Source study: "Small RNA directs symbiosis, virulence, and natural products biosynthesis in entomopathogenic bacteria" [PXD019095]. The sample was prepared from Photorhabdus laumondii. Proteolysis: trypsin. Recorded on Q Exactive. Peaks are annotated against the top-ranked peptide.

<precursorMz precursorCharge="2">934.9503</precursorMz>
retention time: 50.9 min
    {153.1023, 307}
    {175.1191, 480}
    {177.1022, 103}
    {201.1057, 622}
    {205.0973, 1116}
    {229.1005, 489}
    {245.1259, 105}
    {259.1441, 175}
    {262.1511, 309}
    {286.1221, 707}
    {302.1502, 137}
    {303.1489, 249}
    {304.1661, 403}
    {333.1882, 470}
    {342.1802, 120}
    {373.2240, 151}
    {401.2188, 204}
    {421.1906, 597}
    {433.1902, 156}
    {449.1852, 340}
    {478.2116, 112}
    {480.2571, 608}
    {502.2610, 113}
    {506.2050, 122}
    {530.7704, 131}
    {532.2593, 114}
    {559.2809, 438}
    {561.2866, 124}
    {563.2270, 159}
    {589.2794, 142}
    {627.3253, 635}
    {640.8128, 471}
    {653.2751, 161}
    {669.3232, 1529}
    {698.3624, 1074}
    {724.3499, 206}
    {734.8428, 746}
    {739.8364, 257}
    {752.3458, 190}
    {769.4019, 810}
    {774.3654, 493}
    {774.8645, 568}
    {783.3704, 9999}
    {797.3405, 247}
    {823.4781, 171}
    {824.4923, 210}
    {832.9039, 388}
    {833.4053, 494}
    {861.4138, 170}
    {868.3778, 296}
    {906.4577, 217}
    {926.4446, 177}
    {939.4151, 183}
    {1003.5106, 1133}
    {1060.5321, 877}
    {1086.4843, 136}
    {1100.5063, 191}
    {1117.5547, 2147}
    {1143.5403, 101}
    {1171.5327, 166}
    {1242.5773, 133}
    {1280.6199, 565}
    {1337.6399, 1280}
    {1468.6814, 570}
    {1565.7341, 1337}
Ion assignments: y1 (175.1191); a2 (177.1022); internal PM-CO (201.1057); b2 (205.0973); internal PM (229.1005); y2-NH3 (245.1259); y2 (262.1511); internal PMG (286.1221); b3 (304.1661); y3 (333.1882); a4 (373.2240); b4 (401.2188); internal PMGY (449.1852); y4 (480.2571); y9++ (502.2610); internal PMGYG (506.2050); y10++ (530.7704); b5 (532.2593); y11++ (559.2809); a6 (561.2866); internal PMGYGG (563.2270); b6 (589.2794); y5 (627.3253); y12++ (640.8128); y13++ (669.3232); y6 (698.3624); a7 (724.3499); y14++ (734.8428); b7 (752.3458); y7 (769.4019); y15-H2O++ (774.3654); y15-NH3++ (774.8645); y15++ (783.3704); y16++ (832.9039); y16++ 13C (833.4053); y17++ (861.4138); y8 (906.4577); parent-NH3++ (926.4446); y9 (1003.5106); y10 (1060.5321); b11 (1100.5063); y11 (1117.5547); a12 (1143.5403); b12 (1171.5327); b13 (1242.5773); y12 (1280.6199); y13 (1337.6399); y14 (1468.6814); y15 (1565.7341)
ID: FGVPMGYGGPHAAFFASR (prob. 99%)
Formula: C88H121N23O21S | Calculated mass: 1867.8828 Da | Matched intensity: 91% | Bond coverage: 17 of 17 | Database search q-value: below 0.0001 | Observed mass: 1867.886 Da